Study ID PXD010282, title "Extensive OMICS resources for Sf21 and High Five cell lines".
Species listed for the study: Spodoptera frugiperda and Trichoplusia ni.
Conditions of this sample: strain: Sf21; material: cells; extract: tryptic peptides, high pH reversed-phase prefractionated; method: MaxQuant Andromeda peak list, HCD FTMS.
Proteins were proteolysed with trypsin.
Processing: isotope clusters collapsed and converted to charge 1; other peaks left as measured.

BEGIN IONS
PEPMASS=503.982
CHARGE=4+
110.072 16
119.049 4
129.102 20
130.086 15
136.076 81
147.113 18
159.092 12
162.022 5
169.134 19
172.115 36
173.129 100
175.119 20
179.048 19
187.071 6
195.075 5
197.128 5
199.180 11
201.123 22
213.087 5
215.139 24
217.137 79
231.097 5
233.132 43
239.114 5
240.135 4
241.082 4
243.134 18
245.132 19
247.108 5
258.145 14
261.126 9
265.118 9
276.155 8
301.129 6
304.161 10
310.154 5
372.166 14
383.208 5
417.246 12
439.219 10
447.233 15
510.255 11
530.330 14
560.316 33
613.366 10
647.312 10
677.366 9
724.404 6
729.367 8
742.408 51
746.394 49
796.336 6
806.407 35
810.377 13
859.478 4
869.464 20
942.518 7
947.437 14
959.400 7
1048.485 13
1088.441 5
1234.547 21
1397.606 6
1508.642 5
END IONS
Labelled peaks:
imm. H: 110.072
y(1)-H2O: 129.102
y(1)-NH3: 130.086
imm. Y: 136.076
y(1): 147.113
a(2): 217.137
b(2): 245.132
y(2)-H2O: 258.145
y(2): 276.155
internal-YHA: 372.166
y(3): 439.219
y(4): 510.255
y(5): 647.312
y(6): 810.377
y(7): 947.437
y(8): 1048.485
y(10): 1234.547
y(11): 1397.606
y(12)-H2O: 1508.642
Sequence: MILEEYGETHYHAYEK (99%)
Modifications: none
Formula: C91H129N21O29S
Matched intensity: 35%
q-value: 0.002
Precursor neutral mass: 2011.899 Da